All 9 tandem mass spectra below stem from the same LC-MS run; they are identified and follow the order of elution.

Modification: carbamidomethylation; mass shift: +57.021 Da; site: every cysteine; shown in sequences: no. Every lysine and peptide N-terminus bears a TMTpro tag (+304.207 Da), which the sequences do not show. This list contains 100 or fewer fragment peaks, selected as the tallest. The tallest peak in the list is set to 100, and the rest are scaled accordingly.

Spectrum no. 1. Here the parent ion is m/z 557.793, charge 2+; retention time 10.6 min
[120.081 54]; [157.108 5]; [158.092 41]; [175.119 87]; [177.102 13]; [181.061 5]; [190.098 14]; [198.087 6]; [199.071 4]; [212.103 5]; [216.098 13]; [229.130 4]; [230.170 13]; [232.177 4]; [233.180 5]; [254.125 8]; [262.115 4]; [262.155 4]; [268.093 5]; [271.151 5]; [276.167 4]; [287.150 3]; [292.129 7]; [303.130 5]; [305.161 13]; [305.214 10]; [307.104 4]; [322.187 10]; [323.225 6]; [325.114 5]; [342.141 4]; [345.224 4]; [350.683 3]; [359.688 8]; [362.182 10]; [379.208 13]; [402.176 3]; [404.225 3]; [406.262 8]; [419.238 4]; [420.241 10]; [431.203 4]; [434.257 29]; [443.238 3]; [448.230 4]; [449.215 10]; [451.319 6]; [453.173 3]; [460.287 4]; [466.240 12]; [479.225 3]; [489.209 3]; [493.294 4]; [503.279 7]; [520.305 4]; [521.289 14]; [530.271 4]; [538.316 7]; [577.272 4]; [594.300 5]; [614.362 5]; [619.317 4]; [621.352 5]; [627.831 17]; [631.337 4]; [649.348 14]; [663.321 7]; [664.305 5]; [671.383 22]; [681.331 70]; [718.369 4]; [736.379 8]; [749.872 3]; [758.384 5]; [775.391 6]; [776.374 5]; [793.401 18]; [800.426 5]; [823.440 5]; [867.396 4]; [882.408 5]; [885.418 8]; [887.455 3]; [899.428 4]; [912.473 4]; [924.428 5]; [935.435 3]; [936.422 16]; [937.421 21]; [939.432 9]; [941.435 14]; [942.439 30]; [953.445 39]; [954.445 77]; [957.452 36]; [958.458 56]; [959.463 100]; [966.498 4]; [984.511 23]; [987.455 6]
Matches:
1. ESQSGFR (99%)
Labelled peaks:
- 120.08: imm. F
- 157.11: y1-H2O
- 158.09: y1-NH3
- 175.12: y1
- 292.13: int(SGF)
- 303.13: int(SQS)
- 305.16: y2-NH3
- 305.21: tag ion
- 322.19: y2
- 362.18: y3-NH3
- 379.21: y3
- 406.26: a1
- 434.26: b1
- 448.23: y4-H2O
- 449.22: y4-NH3
- 466.24: y4
- 493.29: a2
- 503.28: b2-H2O
- 521.29: b2
- 577.27: y5-NH3
- 594.30: y5
- 621.35: a3
- 631.34: b3-H2O
- 649.35: b3
- 663.32: y6-H2O
- 664.31: y6-NH3
- 681.33: y6
- 718.37: b4-H2O
- 736.38: b4
- 775.39: b5-H2O
- 776.37: b5-NH3
- 793.40: b5

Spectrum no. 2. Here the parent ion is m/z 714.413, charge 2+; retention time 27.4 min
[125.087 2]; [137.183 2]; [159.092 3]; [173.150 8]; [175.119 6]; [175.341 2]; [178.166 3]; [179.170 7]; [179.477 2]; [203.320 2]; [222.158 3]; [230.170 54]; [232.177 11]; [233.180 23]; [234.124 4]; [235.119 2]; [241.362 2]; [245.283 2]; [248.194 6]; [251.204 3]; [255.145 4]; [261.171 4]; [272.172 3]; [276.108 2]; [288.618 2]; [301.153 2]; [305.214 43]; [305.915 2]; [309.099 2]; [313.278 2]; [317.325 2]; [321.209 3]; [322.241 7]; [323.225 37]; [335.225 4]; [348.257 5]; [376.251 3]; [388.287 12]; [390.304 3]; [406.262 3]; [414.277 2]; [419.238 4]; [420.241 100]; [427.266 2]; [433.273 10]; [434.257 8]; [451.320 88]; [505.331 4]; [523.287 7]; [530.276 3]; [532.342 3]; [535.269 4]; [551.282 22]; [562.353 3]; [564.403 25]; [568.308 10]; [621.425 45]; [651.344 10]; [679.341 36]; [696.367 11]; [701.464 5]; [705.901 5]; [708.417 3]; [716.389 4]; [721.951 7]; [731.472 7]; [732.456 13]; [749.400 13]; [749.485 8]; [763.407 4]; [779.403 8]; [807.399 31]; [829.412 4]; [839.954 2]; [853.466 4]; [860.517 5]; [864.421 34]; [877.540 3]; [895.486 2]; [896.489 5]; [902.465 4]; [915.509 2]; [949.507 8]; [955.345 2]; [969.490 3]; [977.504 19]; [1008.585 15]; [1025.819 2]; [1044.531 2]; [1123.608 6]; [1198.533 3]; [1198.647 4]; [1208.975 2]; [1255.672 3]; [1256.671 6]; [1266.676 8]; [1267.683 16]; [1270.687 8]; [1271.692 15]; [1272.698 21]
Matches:
1. DMQQGLK (98%)
Labelled peaks:
- 305.21: tag ion
- 420.24: b1
- 451.32: y1
- 523.29: a2
- 551.28: b2
- 564.40: y2
- 621.43: y3
- 651.34: a3
- 679.34: b3
- 705.90: precursor-NH3++
- 731.47: y4-H2O
- 732.46: y4-NH3
- 749.49: y4
- 779.40: a4
- 807.40: b4
- 860.52: y5-NH3
- 864.42: b5
- 877.54: y5
- 949.51: a6
- 977.50: b6
- 1008.59: y6

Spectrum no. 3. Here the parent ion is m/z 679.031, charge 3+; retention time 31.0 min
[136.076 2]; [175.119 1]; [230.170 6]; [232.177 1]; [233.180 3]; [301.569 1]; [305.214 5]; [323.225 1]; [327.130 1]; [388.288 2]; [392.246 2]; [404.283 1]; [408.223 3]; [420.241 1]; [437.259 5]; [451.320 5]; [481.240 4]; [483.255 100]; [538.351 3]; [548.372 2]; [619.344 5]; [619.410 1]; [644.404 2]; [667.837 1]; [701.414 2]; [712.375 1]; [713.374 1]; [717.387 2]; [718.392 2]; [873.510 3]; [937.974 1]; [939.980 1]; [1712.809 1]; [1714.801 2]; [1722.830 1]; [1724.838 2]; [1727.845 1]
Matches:
1. SIRPDNMSEYSK (90%)
Labelled peaks:
- 136.08: imm. Y
- 305.21: tag ion
- 392.25: b1
- 437.26: b5++
- 451.32: y1
- 538.35: y2
- 644.40: b3-NH3
- 667.84: b9++
- 701.41: y3
- 873.51: b5

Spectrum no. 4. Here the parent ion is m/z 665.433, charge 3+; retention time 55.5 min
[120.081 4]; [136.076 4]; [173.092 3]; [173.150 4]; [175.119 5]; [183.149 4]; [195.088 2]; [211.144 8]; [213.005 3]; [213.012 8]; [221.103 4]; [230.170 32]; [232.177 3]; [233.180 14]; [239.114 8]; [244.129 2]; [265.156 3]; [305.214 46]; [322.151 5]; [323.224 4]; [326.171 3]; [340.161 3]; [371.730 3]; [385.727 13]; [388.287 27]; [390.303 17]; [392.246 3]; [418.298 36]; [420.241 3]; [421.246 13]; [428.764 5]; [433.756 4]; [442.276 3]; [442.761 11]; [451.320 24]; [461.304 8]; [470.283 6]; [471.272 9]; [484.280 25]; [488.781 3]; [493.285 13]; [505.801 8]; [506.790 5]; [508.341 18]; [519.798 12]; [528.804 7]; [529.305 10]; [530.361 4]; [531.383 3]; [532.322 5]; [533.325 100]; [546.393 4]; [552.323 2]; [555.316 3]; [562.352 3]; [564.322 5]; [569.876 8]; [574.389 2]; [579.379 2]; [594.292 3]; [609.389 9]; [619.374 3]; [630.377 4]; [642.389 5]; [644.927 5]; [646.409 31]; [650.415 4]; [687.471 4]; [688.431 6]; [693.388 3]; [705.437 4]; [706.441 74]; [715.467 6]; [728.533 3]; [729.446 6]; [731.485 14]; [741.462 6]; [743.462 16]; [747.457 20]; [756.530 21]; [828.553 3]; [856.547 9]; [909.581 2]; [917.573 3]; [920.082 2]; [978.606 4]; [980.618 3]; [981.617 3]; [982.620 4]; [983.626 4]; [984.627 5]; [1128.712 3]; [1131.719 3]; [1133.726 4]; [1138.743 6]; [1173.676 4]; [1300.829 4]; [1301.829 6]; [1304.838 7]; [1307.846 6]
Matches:
1. LDPLIKPTGK (99%)
Labelled peaks:
- 305.21: tag ion
- 326.17: int(DPL)
- 390.30: a1
- 418.30: b1
- 451.32: y1
- 508.34: y2
- 533.33: b2
- 569.88: y5++
- 609.39: y3
- 630.38: b3
- 644.93: b6++
- 688.43: y4-H2O
- 706.44: y4
- 715.47: a4
- 731.49: y8++
- 743.46: b4
- 756.53: int(PLIK)
- 828.55: a5
- 856.55: b5
- 1138.74: y5

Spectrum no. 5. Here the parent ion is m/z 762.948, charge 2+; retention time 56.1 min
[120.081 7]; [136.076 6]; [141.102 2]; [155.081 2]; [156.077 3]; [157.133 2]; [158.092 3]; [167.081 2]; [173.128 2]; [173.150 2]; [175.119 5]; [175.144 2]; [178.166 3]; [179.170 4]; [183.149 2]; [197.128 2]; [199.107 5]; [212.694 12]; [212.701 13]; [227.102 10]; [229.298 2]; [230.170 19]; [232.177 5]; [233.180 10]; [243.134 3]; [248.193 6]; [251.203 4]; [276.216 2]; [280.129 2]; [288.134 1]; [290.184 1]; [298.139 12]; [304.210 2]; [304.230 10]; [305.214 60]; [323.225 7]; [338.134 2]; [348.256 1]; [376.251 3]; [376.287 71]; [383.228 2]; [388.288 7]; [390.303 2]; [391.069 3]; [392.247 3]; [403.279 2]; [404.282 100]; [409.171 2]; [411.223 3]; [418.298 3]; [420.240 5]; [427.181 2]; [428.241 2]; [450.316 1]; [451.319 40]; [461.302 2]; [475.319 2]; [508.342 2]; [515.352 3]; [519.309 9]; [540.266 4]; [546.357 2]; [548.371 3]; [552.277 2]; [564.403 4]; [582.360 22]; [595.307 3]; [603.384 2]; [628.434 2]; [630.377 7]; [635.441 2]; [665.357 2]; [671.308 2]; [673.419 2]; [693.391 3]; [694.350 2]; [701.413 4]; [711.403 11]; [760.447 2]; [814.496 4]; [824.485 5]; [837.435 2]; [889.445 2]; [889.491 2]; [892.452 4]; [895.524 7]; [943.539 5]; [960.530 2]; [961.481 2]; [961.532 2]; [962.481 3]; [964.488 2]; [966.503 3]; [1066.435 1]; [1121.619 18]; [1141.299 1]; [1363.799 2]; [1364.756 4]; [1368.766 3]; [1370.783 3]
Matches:
1. VPEALEMK (95%)
Labelled peaks:
- 199.11: int(PE-CO)
- 227.10: int(PE)
- 243.13: int(LE)
- 280.13: int(PEA-H2O)
- 298.14: int(PEA)
- 305.21: tag ion
- 376.29: a1
- 404.28: b1
- 411.22: int(PEAL)
- 451.32: y1
- 540.27: int(PEALE)
- 582.36: y2
- 630.38: b3
- 671.31: int(PEALEM)
- 673.42: a4
- 693.39: y3-H2O
- 701.41: b4
- 711.40: y3
- 814.50: b5
- 824.49: y4
- 895.52: y5
- 943.54: b6
- 1121.62: y7

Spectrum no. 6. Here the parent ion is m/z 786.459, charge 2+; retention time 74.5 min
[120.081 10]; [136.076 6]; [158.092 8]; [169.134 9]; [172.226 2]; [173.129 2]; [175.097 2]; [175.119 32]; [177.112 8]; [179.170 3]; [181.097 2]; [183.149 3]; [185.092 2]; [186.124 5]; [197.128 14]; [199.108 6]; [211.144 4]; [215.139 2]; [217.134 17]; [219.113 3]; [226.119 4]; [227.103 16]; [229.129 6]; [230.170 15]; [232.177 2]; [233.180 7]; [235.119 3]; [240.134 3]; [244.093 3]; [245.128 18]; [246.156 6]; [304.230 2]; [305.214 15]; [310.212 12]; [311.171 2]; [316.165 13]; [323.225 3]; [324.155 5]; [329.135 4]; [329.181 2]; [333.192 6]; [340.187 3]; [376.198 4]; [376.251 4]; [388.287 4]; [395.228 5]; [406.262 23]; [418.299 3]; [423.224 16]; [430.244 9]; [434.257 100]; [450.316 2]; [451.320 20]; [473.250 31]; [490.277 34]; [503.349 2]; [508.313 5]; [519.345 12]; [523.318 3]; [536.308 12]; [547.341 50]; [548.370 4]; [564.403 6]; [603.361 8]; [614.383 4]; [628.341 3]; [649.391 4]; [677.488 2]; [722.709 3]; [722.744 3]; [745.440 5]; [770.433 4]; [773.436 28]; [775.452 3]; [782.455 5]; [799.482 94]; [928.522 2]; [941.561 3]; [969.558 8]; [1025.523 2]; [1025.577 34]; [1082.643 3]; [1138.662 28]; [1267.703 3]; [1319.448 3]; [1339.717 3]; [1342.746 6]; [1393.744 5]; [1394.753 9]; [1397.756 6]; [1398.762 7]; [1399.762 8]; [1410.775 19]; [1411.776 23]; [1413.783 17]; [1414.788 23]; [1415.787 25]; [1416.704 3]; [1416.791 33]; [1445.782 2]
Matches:
1. ELPEPVIPFAR (99%)
Labelled peaks:
- 120.08: imm. F
- 158.09: y1-NH3
- 169.13: int(PV-CO)
- 175.12: y1
- 183.15: int(LP-CO)
- 197.13: int(PV)
- 199.11: int(PE-CO)
- 211.14: int(LP)
- 217.13: int(PF-CO)
- 219.11: int(FA)
- 227.10: int(PE)
- 229.13: y2-NH3
- 245.13: int(PF)
- 246.16: y2
- 305.21: tag ion
- 310.21: int(PVI)
- 316.17: int(PFA)
- 324.16: int(PEP)
- 340.19: int(LPE)
- 376.20: y3-NH3
- 406.26: a1
- 423.22: int(PEPV)
- 434.26: b1
- 473.25: y4-NH3
- 490.28: y4
- 519.35: a2
- 536.31: int(PEPVI)
- 547.34: b2
- 603.36: y5
- 745.44: a4
- 773.44: b4
- 782.46: y7-NH3
- 799.48: y7
- 928.52: y8
- 941.56: a6
- 969.56: b6
- 1025.58: y9
- 1082.64: b7
- 1138.66: y10

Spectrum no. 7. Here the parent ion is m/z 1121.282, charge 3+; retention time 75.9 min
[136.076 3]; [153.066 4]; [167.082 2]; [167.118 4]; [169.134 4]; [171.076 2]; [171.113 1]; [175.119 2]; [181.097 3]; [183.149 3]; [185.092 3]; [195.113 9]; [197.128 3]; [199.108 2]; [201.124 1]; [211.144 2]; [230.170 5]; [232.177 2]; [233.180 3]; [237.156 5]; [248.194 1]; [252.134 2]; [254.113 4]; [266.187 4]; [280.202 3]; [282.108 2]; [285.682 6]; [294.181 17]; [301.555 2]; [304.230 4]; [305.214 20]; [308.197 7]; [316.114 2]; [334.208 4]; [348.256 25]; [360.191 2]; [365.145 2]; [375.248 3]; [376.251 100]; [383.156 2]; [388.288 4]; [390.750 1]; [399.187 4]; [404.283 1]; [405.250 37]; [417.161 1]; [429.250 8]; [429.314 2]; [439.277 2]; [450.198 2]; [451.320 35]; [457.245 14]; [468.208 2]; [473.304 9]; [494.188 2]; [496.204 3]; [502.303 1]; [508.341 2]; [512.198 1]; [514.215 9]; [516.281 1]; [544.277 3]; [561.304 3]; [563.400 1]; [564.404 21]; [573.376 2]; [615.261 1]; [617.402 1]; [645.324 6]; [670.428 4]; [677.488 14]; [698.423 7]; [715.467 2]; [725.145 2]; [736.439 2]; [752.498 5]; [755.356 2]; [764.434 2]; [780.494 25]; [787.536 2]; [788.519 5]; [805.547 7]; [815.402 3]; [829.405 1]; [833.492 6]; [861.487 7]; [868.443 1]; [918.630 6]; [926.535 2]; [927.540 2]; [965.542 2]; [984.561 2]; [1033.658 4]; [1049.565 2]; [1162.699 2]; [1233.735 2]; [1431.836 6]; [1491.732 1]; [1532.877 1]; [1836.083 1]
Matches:
1. APPPLPPVYSM[+15.9949]ETETPTAEDIQLLK (90%)
Labelled peaks:
- 136.08: imm. Y
- 167.12: int(PP-CO)
- 169.13: int(PV-CO)
- 171.11: int(TP-CO)
- 181.10: int(TP-H2O)
- 183.15: int(PL-CO)
- 195.11: int(PP)
- 197.13: int(PV)
- 199.11: int(TP)
- 211.14: int(PL)
- 294.18: int(PPV)
- 305.21: tag ion
- 308.20: int(PPL)
- 316.11: int(AED)
- 348.26: a1
- 360.19: int(PVY)
- 376.25: b1
- 399.19: int(PTAE)
- 405.25: int(PPPL)
- 417.16: int(TAED)
- 451.32: y1
- 457.25: int(PPVY)
- 473.30: b2
- 502.30: int(PPPLP)
- 514.22: int(PTAED)
- 544.28: int(PPVYS)
- 564.40: y2
- 677.49: y3
- 752.50: a5
- 780.49: b5
- 787.54: y4-H2O
- 788.52: y4-NH3
- 805.55: y4
- 918.63: y5
- 1033.66: y6
- 1162.70: y7
- 1233.74: y8
- 1431.84: y10
- 1532.88: y11

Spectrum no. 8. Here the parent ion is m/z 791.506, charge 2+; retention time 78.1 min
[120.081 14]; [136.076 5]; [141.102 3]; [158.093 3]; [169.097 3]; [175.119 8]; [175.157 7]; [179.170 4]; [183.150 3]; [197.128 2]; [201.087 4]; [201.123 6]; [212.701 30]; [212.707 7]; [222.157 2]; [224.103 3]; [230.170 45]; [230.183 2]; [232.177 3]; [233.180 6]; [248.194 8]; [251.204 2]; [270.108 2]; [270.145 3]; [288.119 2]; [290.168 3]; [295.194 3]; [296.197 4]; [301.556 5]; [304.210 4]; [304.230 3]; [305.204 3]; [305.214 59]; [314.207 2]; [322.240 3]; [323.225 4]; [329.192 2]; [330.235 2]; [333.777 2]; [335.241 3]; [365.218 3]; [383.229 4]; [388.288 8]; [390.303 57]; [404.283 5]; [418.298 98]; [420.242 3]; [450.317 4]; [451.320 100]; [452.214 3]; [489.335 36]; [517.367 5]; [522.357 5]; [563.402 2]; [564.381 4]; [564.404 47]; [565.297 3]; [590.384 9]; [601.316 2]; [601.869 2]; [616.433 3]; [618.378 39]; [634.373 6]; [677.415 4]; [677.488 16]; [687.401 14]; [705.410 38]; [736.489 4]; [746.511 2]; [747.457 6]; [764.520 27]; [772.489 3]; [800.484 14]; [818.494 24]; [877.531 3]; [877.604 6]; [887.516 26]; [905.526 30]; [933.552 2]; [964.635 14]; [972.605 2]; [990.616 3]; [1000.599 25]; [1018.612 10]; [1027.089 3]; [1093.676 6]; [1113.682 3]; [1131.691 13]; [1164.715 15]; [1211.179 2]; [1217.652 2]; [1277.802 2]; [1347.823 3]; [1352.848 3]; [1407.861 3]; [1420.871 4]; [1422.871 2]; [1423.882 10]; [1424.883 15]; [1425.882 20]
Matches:
1. IAESLSLLK (99%)
Labelled peaks:
- 201.09: int(AE)
- 201.12: int(SL)
- 270.11: int(AES-H2O)
- 288.12: int(AES)
- 296.20: int(LSL-H2O)
- 305.21: tag ion
- 314.21: int(LSL)
- 390.30: a1
- 418.30: b1
- 451.32: y1
- 489.34: b2
- 564.40: y2
- 590.38: a3
- 618.38: b3
- 677.42: a4
- 677.49: y3
- 687.40: b4-H2O
- 705.41: b4
- 746.51: y4-H2O
- 764.52: y4
- 800.48: b5-H2O
- 818.49: b5
- 877.53: a6
- 877.60: y5
- 887.52: b6-H2O
- 905.53: b6
- 964.64: y6
- 990.62: a7
- 1000.60: b7-H2O
- 1018.61: b7
- 1093.68: y7
- 1113.68: b8-H2O
- 1131.69: b8
- 1164.72: y8

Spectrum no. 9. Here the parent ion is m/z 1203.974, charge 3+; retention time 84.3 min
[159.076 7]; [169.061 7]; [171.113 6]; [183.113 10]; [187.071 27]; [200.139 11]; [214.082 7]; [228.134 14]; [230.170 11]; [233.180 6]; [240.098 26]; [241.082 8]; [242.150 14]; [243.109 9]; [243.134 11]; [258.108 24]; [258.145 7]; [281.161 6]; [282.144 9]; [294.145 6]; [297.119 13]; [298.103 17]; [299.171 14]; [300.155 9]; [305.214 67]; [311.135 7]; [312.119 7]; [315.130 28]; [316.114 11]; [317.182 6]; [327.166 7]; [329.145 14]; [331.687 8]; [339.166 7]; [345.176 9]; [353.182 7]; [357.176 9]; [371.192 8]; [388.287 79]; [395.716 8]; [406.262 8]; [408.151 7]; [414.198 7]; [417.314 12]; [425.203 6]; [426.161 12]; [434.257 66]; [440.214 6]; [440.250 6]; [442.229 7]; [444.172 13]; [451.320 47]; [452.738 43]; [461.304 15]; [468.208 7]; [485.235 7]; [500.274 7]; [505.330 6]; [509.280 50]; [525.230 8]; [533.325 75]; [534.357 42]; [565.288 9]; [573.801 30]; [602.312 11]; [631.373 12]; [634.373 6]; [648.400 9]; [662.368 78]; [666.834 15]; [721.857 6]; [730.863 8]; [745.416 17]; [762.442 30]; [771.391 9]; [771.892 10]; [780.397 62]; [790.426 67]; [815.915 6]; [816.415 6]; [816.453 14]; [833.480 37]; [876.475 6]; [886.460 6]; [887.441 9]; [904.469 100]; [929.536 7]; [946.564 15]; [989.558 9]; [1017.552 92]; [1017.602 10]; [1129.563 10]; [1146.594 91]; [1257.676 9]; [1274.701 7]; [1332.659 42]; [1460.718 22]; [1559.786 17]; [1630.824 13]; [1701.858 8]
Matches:
1. EVEQNLEGEQVAALSSGLIQEALANNM[+15.9949]K (90%)
Labelled peaks:
- 242.15: int(VAA)
- 258.15: int(SGL)
- 282.14: int(LEG-H2O)
- 297.12: int(GEQ-H2O)
- 298.10: int(EGE-H2O)
- 299.17: int(QVA)
- 300.16: int(LEG)
- 305.21: tag ion
- 311.14: int(QEA-H2O)
- 315.13: int(GEQ)
- 316.11: int(EGE)
- 329.15: int(QEA)
- 339.17: int(VEQ-H2O)
- 345.18: int(LSSG)
- 353.18: int(IQE-H2O)
- 357.18: int(VEQ)
- 371.19: int(IQE)
- 406.26: a1
- 414.20: int(NLEG)
- 434.26: b1
- 442.23: int(IQEA)
- 444.17: int(EGEQ)
- 451.32: y1
- 485.24: int(EQNL)
- 505.33: a2
- 533.33: b2
- 534.36: y2-CH4SO
- 634.37: a3
- 648.40: y3-CH4SO
- 662.37: b3
- 762.44: y4-CH4SO
- 790.43: b4
- 833.48: y5-CH4SO
- 876.48: a5
- 886.46: b5-H2O
- 887.44: b5-NH3
- 904.47: b5
- 946.56: y6-CH4SO
- 989.56: a6
- 1017.55: b6
- 1017.60: y7-CH4SO
- 1129.56: b7-NH3
- 1146.59: b7
- 1274.70: y9-CH4SO
- 1332.66: b9
- 1460.72: b10
- 1559.79: b11
- 1630.82: b12
- 1701.86: b13

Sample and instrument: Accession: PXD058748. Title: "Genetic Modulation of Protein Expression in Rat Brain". Organism: Rattus norvegicus. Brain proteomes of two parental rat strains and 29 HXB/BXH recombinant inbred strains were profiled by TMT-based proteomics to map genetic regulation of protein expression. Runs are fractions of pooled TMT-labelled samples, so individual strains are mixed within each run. Recorded for this sample: material: whole brain. The protein sample was treated with trypsin for digestion. Measured on Orbitrap Fusion (HCD).